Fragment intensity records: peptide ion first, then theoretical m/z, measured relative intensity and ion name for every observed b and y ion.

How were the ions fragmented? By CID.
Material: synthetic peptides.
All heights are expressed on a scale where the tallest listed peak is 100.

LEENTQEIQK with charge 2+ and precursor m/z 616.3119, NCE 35
243.134 10 b2
275.171 4 y2
372.177 12 b3
373.706 2 y6^2
388.255 11 y3
430.727 48 y7^2
486.219 51 b4
495.249 100 y8^2
517.298 12 y4
587.267 9 b5
645.357 4 y5
715.326 6 b6
746.404 12 y6
844.368 5 b7
860.447 83 y7
957.452 5 b8
989.490 54 y8
1085.511 86 b9
1118.532 2 y9

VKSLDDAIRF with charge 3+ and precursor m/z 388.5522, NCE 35
166.086 6 y1
218.139 7 y3^2
228.171 5 b2
253.658 10 y4^2
272.160 17 b5^2
311.171 16 y5^2
315.203 2 b3
322.187 49 y2
329.674 29 b6^2
365.193 49 b7^2
368.685 5 y6^2
421.735 3 b8^2
428.287 3 b4
435.271 100 y3
468.743 9 y8^2
499.785 19 b9^2
506.309 24 y4
532.790 40 y9^2
543.314 16 b5
621.336 13 y5
658.341 13 b6
729.378 9 b7
736.362 3 y6

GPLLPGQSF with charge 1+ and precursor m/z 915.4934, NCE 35
381.250 2 b4
535.324 100 b6
648.335 17 y6
663.382 9 b7
750.414 8 b8

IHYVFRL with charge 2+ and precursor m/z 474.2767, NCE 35
251.150 55 b2
288.203 1 y2
408.729 30 b6^2
414.214 14 b3
417.735 63 y6^2
435.271 6 y3
513.282 3 b4
534.340 17 y4
697.403 100 y5
816.452 14 b6
834.462 3 y6

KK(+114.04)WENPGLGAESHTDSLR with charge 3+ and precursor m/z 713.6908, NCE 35
245.635 2 y4^2
279.163 3 b3^2
288.203 8 y2
296.158 3 y5^2
364.688 14 y6^2
371.240 25 b2
375.235 51 y3
400.706 7 b5^2
408.204 19 y7^2
449.233 7 b6^2
472.725 14 y8^2
477.743 19 b7^2
490.262 31 y4
508.244 20 y9^2
534.285 32 b8^2
536.755 44 y10^2
557.319 20 b3
562.796 36 b9^2
591.310 64 y5
593.297 31 y11^2
598.315 36 b10^2
621.807 41 y12^2
662.836 39 b11^2
670.334 100 y13^2
686.362 75 b4
706.352 8 b12^2
727.355 32 y14^2
728.369 47 y6
774.881 19 b13^2
791.876 20 y15^2
800.405 34 b5
815.401 90 y7
825.405 15 b14^2
882.919 58 b15^2
884.916 92 y16^2
897.458 8 b6
926.435 27 b16^2
944.443 58 y8
954.479 22 b7
982.977 24 b17^2
1005.985 78 y17^2
1015.480 29 y9
1067.563 22 b8
1072.502 76 y10
1124.585 15 b9
1185.586 14 y11
1195.622 7 b10
1242.607 5 y12
1324.664 5 b11
1339.660 12 y13
1411.696 2 b12

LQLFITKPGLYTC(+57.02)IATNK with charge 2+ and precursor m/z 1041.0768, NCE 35
355.234 3 b3
362.203 2 y3
433.241 2 y4
502.302 3 b4
570.790 2 y10^2
615.386 6 b5
683.363 2 y12^2
688.403 2 b12^2
706.355 2 y6
716.434 5 b6
733.887 3 y13^2
768.418 1 b13^2
790.429 3 y14^2
807.403 4 y7
844.529 6 b7
860.479 2 b15^2
863.963 6 y15^2
911.003 2 b16^2
920.505 7 y16^2
941.582 2 b8
968.024 4 b17^2
970.466 7 y8
984.535 5 y17^2
998.603 6 b9
1111.687 2 b10
1140.572 3 y10
1237.625 100 y11
1274.751 2 b11
1365.719 12 y12
1375.798 2 b12
1466.767 24 y13
1535.829 1 b13
1579.851 7 y14
1648.913 5 b14
1719.950 4 b15
1726.920 3 y15
1820.998 3 b16

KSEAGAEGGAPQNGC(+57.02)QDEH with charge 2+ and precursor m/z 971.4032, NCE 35
285.119 1 y2
345.177 1 b3
400.146 2 y3
416.214 2 b4
528.205 1 y4
544.273 4 b6
673.315 14 b7
688.236 2 y5
730.337 5 b8
745.257 13 y6
787.358 6 b9
858.395 60 b10
859.300 29 y7
863.840 2 y17^2
893.868 2 b18^2
907.356 6 y18^2
955.448 2 b11
1083.506 9 b12
1084.411 100 y9
1155.448 9 y10
1197.549 9 b13
1212.470 8 y11
1254.571 2 b14
1269.491 31 y12
1398.534 6 y13
1414.602 3 b15
1469.571 2 y14
1526.592 6 y15
1542.660 4 b16
1597.630 5 y16
1657.687 12 b17
1786.730 10 b18

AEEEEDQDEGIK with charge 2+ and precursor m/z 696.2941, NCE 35
201.087 13 b2
260.197 5 y2
317.218 36 y3
330.130 25 b3
446.261 37 y4
459.172 34 b4
467.212 10 y8^2
531.733 2 y9^2
561.288 75 y5
588.215 60 b5
596.254 100 y10^2
660.776 16 y11^2
689.346 22 y6
703.242 6 b6
804.373 100 y7
831.300 16 b7
933.416 88 y8
946.327 20 b8
1062.459 70 y9
1075.370 25 b9
1132.391 6 b10
1191.501 52 y10
1245.475 47 b11